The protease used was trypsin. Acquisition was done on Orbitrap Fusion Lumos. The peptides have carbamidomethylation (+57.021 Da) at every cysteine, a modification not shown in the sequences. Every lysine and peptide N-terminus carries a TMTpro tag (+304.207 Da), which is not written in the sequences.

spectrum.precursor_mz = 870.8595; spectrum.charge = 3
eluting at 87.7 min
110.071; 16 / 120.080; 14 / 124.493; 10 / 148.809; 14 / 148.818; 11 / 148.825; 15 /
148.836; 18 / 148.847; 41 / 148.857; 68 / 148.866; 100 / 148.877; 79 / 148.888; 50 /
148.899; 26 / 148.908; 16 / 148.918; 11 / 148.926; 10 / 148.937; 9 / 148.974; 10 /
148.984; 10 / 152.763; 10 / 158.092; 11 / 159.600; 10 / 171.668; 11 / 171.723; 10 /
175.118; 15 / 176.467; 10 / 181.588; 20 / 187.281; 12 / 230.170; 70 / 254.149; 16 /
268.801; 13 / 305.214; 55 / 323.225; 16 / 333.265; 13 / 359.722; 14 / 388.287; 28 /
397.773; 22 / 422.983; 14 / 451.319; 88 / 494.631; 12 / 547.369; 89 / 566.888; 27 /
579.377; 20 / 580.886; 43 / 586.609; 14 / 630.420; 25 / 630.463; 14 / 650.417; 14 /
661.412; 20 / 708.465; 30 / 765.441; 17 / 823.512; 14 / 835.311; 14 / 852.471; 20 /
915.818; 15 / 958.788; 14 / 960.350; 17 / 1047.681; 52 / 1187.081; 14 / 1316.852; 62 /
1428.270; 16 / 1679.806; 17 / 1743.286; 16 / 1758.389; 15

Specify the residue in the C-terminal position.
Lysine, symbol K.

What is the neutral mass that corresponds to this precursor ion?
(m/z − 1.00728) × 3 = 2609.557 Da.

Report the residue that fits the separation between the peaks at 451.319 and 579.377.
Delta = 128.058; match: glutamine (Q) (residue mass 128.059).

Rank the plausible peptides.
  GKPVGLVGVTELSDAQK | high

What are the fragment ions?
254.149: internal PVG
305.214: intact tag
397.773: b2^2
451.319: y1
579.377: y2
580.886: b6^2
630.420: b7^2
650.417: y3
708.465: b9^2
765.441: y4
823.512: b11^2
852.471: y5
1047.681: b5
1316.852: b8

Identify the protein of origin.
SURP and G-patch domain-containing protein 1 (Sugp1, Q8CH02), residues 424 to 440.